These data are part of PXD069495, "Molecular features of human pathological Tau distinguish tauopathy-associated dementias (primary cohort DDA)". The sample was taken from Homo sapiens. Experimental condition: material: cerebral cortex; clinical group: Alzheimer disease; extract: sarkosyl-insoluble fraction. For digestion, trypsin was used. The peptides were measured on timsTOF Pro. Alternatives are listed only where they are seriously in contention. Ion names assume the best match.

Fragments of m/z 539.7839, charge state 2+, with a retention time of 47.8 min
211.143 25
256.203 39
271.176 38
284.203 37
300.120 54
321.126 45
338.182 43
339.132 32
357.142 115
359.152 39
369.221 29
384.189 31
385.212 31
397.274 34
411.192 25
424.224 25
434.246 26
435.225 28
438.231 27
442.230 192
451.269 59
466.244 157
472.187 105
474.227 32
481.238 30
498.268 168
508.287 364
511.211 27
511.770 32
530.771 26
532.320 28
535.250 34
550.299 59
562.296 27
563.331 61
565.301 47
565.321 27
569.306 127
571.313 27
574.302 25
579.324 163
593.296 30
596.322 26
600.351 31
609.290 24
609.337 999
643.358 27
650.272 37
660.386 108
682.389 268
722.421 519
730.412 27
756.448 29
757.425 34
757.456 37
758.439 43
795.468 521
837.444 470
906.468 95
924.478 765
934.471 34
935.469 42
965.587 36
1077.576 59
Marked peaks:
271.18  y2-NH3
300.12  internal-PSD
339.13  b4-H2O
357.14  b4
434.25  y3-NH3
435.23  internal-ITGY
451.27  y3
508.29  y4
530.77  prec-H2O^2
609.34  y5
722.42  y6
837.44  y7
906.47  y8-H2O
924.48  y8
Match: GPSDITGYIR
Confidence: 99%
Lower-ranked matches: none in contention
Chemical formula: C47H75N13O16
Calculated mass: 1077.5455 Da
Matched intensity: 53%
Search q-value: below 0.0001
Protein match: Inactive phospholipase C-like protein 2 (PLCL2, Q9UPR0)
Position in protein: 452-461
Observed mass: 1077.553 Da
Order not fixed by the main ion series: G1-P2, Y8-R10